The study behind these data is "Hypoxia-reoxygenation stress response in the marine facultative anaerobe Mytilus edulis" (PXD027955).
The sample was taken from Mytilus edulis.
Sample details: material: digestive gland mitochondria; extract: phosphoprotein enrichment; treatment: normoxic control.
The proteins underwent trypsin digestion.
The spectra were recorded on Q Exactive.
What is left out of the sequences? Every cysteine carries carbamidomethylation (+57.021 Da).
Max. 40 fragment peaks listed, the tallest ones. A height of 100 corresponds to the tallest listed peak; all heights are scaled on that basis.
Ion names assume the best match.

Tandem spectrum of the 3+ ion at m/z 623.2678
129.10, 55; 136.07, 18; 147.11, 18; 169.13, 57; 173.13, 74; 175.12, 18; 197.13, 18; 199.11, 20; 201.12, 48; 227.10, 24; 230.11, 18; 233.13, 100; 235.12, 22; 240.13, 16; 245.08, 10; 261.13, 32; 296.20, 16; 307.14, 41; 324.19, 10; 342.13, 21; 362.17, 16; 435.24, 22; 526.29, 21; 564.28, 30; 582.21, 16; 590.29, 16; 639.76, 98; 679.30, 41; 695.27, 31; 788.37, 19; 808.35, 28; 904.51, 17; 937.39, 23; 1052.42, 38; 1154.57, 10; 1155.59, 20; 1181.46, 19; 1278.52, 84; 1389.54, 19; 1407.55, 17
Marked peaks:
- a2, 233.13
- y10 2+, 639.76
- y10, 1278.52
- int(TV-CO), 173.13
- y1-H2O, 129.10
- int(TV), 201.12
- y5, 679.30
- y2, 307.14
- y8, 1052.42
- b2, 261.13
- y11-H2O 2+, 695.27
- y4, 564.28
- y6, 808.35
- int(EP), 227.10
- y7, 937.39
- y3, 435.24
- int(PED), 342.13
- b5-CH4SO, 526.29
- int(EP-CO), 199.11
- y11-H2O, 1389.54
- y9, 1181.46
- b2-CH4SO, 197.13
- y1, 147.11
- y11, 1407.55
- b3, 362.17
- b5, 590.29
- int(ED), 245.08
First choice: M[Oxidation]ITVEPEDEEDEKCK - 99%
Mass error: -2.5 ppm | Share of listed intensity explained: 79% | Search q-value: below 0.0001 | From protein: Uncharacterized protein (MEDL_4328, A0A8S3Q444) | Position in protein: 60-74 | Organism: Mytilus edulis | Observed mass: 1866.782 Da